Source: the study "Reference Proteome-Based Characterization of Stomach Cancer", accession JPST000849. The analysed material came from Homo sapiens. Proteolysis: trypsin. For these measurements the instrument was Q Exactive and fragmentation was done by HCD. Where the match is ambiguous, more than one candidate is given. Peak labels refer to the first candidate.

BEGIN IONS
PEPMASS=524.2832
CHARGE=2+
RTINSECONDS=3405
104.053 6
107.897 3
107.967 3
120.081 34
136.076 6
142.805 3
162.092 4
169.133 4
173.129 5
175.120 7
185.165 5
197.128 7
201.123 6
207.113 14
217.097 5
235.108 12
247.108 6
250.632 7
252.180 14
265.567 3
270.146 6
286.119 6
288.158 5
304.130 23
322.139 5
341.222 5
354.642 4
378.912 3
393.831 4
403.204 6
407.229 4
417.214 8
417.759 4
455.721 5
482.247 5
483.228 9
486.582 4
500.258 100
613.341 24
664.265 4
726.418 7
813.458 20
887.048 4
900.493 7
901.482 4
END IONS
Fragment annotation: y(1) 175.12 | y(4) 403.20 | y(5) 500.26 | y(5)²⁺ 250.63 | y(6) 613.34 | y(7) 726.42 | y(8) 813.46 | y(8)²⁺ 407.23 | y(9) 900.49 | b(2) 235.11 | b(3) 322.14 | y(5)-NH3 483.23 | b(2)-H2O 217.10 | b(3)-H2O 304.13 | b(4)-H2O 417.21 | a(2) 207.11 | internal-SL-CO 173.13 | internal-SL 201.12 | internal-SSL-H2O 270.15 | internal-SSL 288.16 | imm(F) 120.08
Best candidate: FSSLLPGGNR
Reliability: 99%
Modifications: none
Molecular formula: C46H74N14O14
Calculated monoisotopic mass: 1046.5509 Da
Backbone bonds with an ion: 7 of 9
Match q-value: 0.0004
Protein's organism: Homo sapiens